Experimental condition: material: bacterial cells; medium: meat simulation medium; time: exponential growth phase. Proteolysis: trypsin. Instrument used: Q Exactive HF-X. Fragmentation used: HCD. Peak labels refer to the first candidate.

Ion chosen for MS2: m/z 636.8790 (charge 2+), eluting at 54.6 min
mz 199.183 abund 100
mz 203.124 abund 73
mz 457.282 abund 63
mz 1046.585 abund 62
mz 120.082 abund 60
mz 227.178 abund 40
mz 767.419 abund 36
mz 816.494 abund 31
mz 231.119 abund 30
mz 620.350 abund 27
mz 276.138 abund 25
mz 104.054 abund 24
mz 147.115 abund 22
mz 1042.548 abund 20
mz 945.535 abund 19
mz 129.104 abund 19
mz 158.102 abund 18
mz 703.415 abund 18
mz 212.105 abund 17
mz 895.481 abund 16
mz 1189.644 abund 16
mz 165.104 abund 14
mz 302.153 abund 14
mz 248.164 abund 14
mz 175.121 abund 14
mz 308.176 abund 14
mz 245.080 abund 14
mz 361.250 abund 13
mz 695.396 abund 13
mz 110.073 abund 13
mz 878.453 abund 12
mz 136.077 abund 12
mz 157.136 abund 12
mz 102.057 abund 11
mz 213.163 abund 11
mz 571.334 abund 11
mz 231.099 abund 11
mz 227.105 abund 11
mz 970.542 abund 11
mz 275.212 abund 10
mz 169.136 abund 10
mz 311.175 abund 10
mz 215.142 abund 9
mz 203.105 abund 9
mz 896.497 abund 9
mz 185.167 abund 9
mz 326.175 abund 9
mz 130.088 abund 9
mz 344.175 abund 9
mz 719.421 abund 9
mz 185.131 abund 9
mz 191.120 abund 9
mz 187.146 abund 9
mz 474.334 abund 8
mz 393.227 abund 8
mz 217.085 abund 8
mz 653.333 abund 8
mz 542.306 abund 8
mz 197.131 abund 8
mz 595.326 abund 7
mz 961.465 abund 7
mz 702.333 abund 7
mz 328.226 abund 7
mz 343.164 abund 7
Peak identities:
199.18: a2
1046.59: y9
227.18: b2
816.49: y7
147.12: y1
945.54: y8
129.10: y1-H2O
895.48: b8-NH3
248.16: y2
361.25: y3
102.06: immonium E
571.33: y10-H2O++
130.09: y1-NH3
474.33: y4
328.23: b3
343.16: internal-LND
Possible sequences:
1. LLTELNDIITK (prob. 0.99)
Monoisotopic mass: 1271.7337 Da; Precursor mass error: +7.7 ppm; Matched intensity: 33%; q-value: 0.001; Precursor neutral mass: 1271.743 Da